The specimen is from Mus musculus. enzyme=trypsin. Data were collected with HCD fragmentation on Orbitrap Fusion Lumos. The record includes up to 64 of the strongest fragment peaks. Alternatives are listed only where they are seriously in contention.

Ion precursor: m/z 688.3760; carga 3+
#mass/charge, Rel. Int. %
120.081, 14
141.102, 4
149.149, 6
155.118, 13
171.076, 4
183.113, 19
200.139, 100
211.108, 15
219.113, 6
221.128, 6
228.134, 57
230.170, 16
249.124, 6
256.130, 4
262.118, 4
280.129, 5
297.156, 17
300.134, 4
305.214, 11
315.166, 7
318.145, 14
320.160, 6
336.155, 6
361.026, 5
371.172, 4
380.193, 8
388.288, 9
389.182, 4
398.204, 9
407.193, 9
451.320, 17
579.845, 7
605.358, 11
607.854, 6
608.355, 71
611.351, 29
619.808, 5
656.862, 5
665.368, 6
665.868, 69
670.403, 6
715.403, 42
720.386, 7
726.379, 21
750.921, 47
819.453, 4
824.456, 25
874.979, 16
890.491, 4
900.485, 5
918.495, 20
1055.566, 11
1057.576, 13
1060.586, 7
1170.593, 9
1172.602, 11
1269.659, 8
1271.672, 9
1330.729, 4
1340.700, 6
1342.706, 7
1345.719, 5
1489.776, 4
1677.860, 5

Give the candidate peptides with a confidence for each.
NLSTFAVDGK[+304.2071]DC[+57.0215]K[+304.2071] [confident, 99%]

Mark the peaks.
y1 +K[+304.2071] (451.320), y2 +C[+57.0215] (611.351), y3 +D (726.379), y4(2+) +K[+304.2071] (579.845), y5(2+) +G (608.355), y6 +D (1330.729), y6(2+) (665.868), y7(2+) +V (715.403), y8(2+) +A (750.921), y9(2+) +F (824.456), y10(2+) +T (874.979), y11(2+) +S (918.495), b2 +NL (228.134), b3 +S (315.166), y6-H2O(2+) (656.862), b2-NH3 (211.108), b3-H2O (297.156), b4-H2O (398.204), a2 (200.139), int FA (219.113), int TF-CO (221.128), int TF (249.124), int STF-H2O (318.145), int TFA (320.160), int STF (336.155), int STFA (407.193), int DGK[+304.2071] (605.358), int DGK[+304.2071]D (720.386), immonium F (120.081), whole tag (305.214)

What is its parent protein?
Glutamine amidotransferase-like class 1 domain-containing protein 3, mitochondrial (Gatd3, Q9D172), residues 140 to 152.

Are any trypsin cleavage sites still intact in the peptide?
1 found, after K10.